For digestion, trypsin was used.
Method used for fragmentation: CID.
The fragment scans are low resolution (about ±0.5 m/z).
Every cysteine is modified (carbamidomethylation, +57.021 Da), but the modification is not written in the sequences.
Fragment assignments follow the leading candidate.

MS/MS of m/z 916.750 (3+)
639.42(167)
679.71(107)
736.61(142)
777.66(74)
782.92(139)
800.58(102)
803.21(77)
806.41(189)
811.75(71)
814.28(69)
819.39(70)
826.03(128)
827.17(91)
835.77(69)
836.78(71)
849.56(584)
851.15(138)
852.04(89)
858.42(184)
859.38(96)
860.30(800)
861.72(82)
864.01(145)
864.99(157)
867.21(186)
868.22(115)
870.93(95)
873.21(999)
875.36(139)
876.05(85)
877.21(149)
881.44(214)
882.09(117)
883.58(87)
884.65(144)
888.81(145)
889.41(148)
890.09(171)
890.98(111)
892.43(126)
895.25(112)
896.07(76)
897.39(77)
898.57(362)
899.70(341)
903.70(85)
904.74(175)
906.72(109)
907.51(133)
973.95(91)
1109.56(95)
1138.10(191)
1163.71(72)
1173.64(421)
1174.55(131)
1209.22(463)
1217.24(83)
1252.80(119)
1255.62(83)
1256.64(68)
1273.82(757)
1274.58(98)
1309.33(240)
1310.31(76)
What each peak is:
mz,ion
736.61,b12^2+
803.21,y8
849.56,b22^3+
873.21,b23^3+
1138.10,b19^2+
1173.64,b20^2+
1209.22,b21^2+
1273.82,b22^2+
1309.33,b23^2+
Plausible peptides:
1. FRPEVHNPYFAIDDDEEEAAAEAL [high]
Chemical formula: C122H174N30O43
Explained intensity: 34%
Cleavages seen: 7 of 23
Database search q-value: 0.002
Measured neutral mass: 2747.228 Da